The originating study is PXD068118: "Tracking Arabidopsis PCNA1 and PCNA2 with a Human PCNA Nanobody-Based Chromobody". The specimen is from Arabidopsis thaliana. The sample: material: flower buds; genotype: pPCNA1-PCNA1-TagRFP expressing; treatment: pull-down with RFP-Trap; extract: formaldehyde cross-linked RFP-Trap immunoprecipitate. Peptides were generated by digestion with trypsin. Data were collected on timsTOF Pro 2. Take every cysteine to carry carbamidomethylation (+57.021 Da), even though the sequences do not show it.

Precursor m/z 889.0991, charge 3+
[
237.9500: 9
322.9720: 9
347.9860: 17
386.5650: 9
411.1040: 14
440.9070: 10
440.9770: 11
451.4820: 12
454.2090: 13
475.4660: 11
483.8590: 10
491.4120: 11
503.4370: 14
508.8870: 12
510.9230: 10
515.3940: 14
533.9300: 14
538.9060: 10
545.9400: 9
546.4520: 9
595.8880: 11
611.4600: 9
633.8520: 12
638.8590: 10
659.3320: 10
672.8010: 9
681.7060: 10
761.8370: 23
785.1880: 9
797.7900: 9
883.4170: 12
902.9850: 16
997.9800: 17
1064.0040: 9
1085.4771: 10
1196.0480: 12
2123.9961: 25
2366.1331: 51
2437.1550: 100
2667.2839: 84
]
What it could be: none found